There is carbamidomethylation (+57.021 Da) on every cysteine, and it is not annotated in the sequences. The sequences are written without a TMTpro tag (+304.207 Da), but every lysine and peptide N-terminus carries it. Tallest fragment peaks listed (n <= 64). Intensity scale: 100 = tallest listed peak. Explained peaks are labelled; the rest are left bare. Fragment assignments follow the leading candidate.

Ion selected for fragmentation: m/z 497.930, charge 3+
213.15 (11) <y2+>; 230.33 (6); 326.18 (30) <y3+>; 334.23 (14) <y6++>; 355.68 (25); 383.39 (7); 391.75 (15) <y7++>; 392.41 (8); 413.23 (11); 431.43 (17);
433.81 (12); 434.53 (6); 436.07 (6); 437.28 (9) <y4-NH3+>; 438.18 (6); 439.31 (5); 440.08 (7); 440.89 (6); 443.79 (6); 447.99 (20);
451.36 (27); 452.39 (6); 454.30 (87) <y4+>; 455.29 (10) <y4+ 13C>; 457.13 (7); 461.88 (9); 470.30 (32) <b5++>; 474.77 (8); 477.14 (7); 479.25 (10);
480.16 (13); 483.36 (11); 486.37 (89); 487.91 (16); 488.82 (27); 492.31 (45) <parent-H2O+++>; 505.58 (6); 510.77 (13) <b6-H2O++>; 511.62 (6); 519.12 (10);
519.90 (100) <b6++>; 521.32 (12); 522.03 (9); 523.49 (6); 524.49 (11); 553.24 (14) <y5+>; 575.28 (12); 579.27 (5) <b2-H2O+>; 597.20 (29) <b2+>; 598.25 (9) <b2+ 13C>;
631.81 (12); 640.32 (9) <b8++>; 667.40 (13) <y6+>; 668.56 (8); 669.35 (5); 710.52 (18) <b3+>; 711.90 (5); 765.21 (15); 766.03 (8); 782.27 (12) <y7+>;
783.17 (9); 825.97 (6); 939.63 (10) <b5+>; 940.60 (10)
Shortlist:
1. EYLDNVQLGH (prob. 99%)
Modified residues: only the fixed ones
Share of listed intensity explained: 48%
Backbone bonds with an ion: 7 of 9
Protein match: ATP-binding cassette sub-family D member 3 (Abcd3, P55096)
Residues: 544-553
Protein's organism: Mus musculus

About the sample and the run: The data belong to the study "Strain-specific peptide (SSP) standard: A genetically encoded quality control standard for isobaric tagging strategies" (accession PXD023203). Origin (species): Mus musculus. Recorded for this sample: material: liver; mixed channels: liver from 8 mouse strains (129S1/SvImJ, A/J, C57BL/6J, CAST/EiJ, NOD/ShiLtJ, NZO/HlLtJ, PWK/PhJ, WSB/EiJ). Cleavage enzyme: trypsin. These are CID spectra acquired on Orbitrap Eclipse. Expect fragment mass errors of up to 0.5 m/z.